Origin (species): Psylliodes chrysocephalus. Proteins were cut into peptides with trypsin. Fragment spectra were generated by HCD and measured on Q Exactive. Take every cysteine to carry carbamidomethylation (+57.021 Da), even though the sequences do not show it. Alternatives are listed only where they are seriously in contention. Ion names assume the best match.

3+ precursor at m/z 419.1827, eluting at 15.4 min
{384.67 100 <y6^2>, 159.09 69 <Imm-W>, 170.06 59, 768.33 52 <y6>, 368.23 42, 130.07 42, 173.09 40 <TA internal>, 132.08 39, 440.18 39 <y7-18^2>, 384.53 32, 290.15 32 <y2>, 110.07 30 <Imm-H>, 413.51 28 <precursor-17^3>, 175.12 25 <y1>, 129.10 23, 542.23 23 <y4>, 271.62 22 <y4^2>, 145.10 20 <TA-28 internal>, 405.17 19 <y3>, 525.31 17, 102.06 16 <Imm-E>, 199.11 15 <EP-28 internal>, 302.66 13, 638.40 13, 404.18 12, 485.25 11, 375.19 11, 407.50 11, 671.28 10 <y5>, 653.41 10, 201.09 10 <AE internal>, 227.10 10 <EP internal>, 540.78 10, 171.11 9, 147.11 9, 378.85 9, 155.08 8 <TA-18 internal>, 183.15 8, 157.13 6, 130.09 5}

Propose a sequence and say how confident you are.
WTAEPEHDDR
Assignment confidence: very strong, 99%

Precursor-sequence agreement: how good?
The computed m/z is 419.1828; the error is therefore -0.2 ppm.

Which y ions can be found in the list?
y1, y2, y3, y4, y5 and y6.